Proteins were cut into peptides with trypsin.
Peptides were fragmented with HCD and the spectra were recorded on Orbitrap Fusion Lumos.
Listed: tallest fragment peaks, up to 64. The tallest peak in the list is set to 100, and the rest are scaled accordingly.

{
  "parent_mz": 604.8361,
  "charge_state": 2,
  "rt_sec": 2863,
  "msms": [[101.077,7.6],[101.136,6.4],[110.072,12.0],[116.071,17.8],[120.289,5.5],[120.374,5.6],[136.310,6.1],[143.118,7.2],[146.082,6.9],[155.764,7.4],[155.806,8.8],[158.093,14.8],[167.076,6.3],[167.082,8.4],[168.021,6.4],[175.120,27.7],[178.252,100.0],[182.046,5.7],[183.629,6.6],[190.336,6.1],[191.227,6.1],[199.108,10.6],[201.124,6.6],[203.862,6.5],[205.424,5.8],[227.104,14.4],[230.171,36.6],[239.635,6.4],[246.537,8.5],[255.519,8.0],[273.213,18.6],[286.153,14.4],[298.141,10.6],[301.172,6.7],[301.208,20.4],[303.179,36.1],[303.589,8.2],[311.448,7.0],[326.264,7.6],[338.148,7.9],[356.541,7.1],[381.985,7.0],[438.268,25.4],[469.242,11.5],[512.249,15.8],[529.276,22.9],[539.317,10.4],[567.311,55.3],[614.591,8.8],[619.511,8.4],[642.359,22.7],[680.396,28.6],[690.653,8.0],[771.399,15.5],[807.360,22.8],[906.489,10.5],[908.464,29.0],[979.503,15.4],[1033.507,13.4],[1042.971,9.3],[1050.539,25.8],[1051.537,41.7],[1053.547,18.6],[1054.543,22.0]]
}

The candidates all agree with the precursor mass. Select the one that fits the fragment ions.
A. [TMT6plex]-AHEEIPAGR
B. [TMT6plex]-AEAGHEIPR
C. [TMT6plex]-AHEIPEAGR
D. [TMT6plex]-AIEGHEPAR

Best fit: C

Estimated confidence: 0.99
Peaks accounted for: 110.072 imm H, 158.093 y1-NH3+, 175.120 y1+, 230.171 whole tag, 273.213 a1+, 286.153 y3-NH3+, 298.141 internal PEA, 301.208 b1+, 303.179 y3+, 438.268 b2+, 512.249 y5-NH3+, 529.276 y5+, 539.317 a3+, 567.311 b3+, 642.359 y6+, 680.396 b4+, 771.399 y7+, 906.489 b6+, 908.464 y8+